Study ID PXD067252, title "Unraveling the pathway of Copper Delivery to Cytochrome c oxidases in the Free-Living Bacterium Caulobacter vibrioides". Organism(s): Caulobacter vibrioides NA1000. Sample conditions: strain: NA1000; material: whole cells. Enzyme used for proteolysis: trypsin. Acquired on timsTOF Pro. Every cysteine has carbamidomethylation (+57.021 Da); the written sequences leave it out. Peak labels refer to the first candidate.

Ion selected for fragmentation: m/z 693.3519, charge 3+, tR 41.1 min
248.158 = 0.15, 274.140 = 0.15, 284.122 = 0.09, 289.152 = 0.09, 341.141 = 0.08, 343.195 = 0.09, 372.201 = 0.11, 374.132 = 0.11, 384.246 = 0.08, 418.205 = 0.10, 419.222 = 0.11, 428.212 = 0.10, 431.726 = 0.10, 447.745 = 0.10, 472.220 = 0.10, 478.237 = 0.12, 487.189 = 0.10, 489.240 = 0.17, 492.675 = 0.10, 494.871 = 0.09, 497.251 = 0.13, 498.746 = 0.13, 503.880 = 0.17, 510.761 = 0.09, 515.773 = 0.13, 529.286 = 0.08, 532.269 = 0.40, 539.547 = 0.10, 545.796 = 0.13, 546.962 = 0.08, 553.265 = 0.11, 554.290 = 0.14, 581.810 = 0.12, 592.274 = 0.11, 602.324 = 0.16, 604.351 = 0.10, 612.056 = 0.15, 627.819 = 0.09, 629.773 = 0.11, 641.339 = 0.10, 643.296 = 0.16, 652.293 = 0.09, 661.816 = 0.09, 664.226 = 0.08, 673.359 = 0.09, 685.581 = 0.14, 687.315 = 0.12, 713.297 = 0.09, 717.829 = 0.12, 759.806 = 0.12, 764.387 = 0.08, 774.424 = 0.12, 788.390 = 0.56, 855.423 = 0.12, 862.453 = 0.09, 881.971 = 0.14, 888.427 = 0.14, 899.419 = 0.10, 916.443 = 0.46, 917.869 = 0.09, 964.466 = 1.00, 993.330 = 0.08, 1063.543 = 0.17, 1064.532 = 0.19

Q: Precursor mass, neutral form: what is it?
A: From (m/z − 1.00728) × 3 we get 2077.034 Da.

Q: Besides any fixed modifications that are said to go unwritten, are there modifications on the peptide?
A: The answer is no.

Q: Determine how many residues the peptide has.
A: Its length is 19 residues.

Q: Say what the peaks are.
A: y3 (418.205), y4 (489.240), y5 (602.324), y6 (673.359), y7 (788.390), y8 (916.443), b6 (592.274), b9 (964.466), b10 (1063.543), b10++ (532.269), b11++ (581.810), y4-NH3 (472.220), y8-NH3 (899.419), internal-QDAL (428.212)

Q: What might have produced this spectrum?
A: APQASHMLQVVQDALAENR
Confidence in the match: almost certain

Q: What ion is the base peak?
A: At m/z 964.466 the ion is b9, which denotes the first 9 residues (APQASHMLQ), charge 1+.